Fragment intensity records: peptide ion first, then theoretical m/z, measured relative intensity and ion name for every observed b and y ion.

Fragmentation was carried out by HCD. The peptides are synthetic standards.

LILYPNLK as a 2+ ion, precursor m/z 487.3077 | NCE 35
(147.113,21) "y(1)"
(227.175,43) "b(2)"
(260.197,11) "y(2)"
(340.259,3) "b(3)"
(471.293,100) "y(4)"
(634.356,26) "y(5)"
(747.440,51) "y(6)"
(860.524,8) "y(7)"

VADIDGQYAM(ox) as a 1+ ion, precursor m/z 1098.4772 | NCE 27
(166.053,40) "y(1)"
(171.113,7) "b(2)"
(237.090,50) "y(2)"
(286.140,62) "b(3)"
(399.224,27) "b(4)"
(400.154,85) "y(3)"
(514.251,48) "b(5)"
(528.212,24) "y(4)"
(571.272,17) "b(6)"
(585.234,43) "y(5)"
(699.331,100) "b(7)"
(700.261,28) "y(6)"
(813.345,15) "y(7)"
(862.394,90) "b(8)"
(928.372,8) "y(8)"
(933.431,35) "b(9)"
(999.409,4) "y(9)"

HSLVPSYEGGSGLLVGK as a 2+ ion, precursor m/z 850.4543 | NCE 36
(147.113,9) "y(1)"
(204.134,30) "y(2)"
(225.098,100) "b(2)"
(303.203,20) "y(3)"
(338.182,70) "b(3)"
(416.287,11) "y(4)"
(437.251,58) "b(4)"
(485.735,2) "b(9)(2+)"
(529.371,2) "y(5)"
(586.273,2) "b(12)(2+)"
(586.392,9) "y(6)"
(673.424,2) "y(7)"
(730.446,2) "y(8)"
(787.467,13) "y(9)"
(913.441,7) "b(8)"
(916.510,7) "y(10)"
(1079.573,2) "y(11)"
(1166.605,2) "y(12)"
(1171.538,14) "b(12)"
(1263.658,40) "y(13)"
(1284.622,10) "b(13)"

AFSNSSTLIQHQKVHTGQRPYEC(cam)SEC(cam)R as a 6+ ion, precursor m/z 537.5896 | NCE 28
(175.119,2) "y(1)"
(219.113,21) "b(2)"
(306.145,4) "b(3)"
(335.150,17) "y(2)"
(356.131,1) "y(5)(2+)"
(420.188,3) "b(4)"
(462.196,2) "y(10)(3+)"
(464.192,5) "y(3)"
(507.220,8) "b(5)"
(514.886,1) "y(12)(3+)"
(551.224,5) "y(4)"
(560.572,5) "y(13)(3+)"
(636.293,4) "y(15)(3+)"
(657.826,100) "b(12)(2+)"
(678.979,5) "y(16)(3+)"
(711.255,1) "y(5)"
(724.666,21) "y(17)(3+)"
(767.352,10) "y(18)(3+)"
(771.825,9) "y(12)(2+)"
(805.046,14) "y(19)(3+)"
(840.354,6) "y(13)(2+)"
(842.741,3) "y(20)(3+)"
(889.888,2) "y(14)(2+)"

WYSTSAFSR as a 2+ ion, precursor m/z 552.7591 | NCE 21
(175.119,1) "y(1)"
(262.151,4) "y(2)"
(350.150,33) "b(2)"
(409.219,9) "y(3)"
(437.182,6) "b(3)"
(459.719,1) "y(8)(2+)"
(480.257,7) "y(4)"
(567.289,9) "y(5)"
(625.262,1) "b(5)"
(668.336,14) "y(6)"
(696.299,1) "b(6)"
(755.368,100) "y(7)"
(918.432,15) "y(8)"